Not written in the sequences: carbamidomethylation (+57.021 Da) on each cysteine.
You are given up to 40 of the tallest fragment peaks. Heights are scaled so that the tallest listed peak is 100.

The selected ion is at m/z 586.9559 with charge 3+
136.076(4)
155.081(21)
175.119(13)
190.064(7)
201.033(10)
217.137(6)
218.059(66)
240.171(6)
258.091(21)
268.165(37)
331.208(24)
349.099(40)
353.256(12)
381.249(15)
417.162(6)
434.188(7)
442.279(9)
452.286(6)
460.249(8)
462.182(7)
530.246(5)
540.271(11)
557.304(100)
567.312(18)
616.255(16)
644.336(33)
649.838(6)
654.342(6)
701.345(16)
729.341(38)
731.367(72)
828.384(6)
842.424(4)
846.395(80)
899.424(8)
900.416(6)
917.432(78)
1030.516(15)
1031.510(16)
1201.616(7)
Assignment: GCMLPGLLADSSPEGVR
Confidence: 0.99
Precursor error: +1.0 ppm
Intensity explained: 85%
Backbone bonds with an ion: 13 of 16
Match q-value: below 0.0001
Protein's organism: Sordaria macrospora
Observed mass: 1757.846 Da
Stretches of unproven order: G1-C2, P5-G6, G15-V16
Interpreted peaks: y(5) = 557.304; y(8) = 846.395; y(9) = 917.432; y(7) = 731.367; b(2) = 218.059; b(3) = 349.099; b(7) = 729.341; int(LPG) = 268.165; y(6) = 644.336; y(3) = 331.208; int(PG) = 155.081; int(PGLLAD) = 567.312; a(7) = 701.345; b(6) = 616.255; y(10) = 1030.516; int(LPGL) = 381.249; y(1) = 175.119; y(4) = 460.249; y(9)-H2O = 899.424; a(4) = 434.188; a(2) = 190.064; b(4) = 462.182; int(PGLLA) = 452.286; y(8)-H2O = 828.384; b(8) = 842.424

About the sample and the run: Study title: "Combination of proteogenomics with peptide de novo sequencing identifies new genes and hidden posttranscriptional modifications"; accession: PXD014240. Sample origin: Sordaria macrospora. Recorded for this sample: strain: R19027 (wild type); genotype: wild type; genome: PRJNA391581; material: mycelium; time: 7 days; medium: BMM liquid medium; method: trypsin digestion, pH 8. The proteins underwent trypsin digestion.